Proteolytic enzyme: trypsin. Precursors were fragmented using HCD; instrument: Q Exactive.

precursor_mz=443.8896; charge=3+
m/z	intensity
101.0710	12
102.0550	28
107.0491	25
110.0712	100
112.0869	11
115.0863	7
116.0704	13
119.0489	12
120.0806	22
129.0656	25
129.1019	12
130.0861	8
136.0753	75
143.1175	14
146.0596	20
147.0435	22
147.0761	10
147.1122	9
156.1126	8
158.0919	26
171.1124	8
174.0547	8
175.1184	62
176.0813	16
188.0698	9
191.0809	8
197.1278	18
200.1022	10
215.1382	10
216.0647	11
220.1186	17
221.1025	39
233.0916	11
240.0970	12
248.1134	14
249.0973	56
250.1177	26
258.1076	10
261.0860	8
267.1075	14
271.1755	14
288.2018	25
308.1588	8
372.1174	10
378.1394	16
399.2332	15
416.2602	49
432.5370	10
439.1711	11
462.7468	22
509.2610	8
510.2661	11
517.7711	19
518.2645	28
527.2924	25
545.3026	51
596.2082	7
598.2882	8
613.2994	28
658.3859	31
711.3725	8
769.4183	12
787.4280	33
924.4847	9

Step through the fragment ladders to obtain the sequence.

The precursor ion (m/z 443.8896, charge 3+) has a neutral mass of 1328.647 Da.

Starting from water plus a proton (19.018), the y series reads from the C-terminus:
y1 175.1184: +156.1006 = R
y2 288.2018: +113.0834 = L/I
y3 416.2602: +128.0584 = Q
y4 545.3026: +129.0424 = E
y5 658.3859: +113.0833 = L/I
y6 787.4280: +129.0421 = E
y7 924.4847: +137.0567 = H
Gap from the last y ion to MH+: 405.17 = unidentified residues

Combined: [405.17]HELEQLR. These steps give only the mass of each gap. L stands for leucine or isoleucine, which have the same mass.

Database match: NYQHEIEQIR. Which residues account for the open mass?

405.17: NYQ, 405.165 by calculation
Whole peptide: calculated 1328.647 Da, measured 1328.647.

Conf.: 99%
Ions assigned: 101.0710 imm. Q, 102.0550 imm. E, 110.0712 imm. H, 112.0869 imm. R-NH3, 136.0753 imm. Y, 158.0919 y1-NH3, 175.1184 y1, 240.0970 int EQ-H2O, 249.0973 int HE-H2O, 250.1177 a2, 258.1076 int EQ, 261.0860 b2-NH3, 267.1075 int HE, 271.1755 y2-NH3, 288.2018 y2, 399.2332 y3-NH3, 416.2602 y3, 462.7468 y7(2+), 517.7711 y8-H2O(2+), 518.2645 y8-NH3(2+), 527.2924 y4-H2O, 545.3026 y4, 658.3859 y5, 769.4183 y6-H2O, 787.4280 y6, 924.4847 y7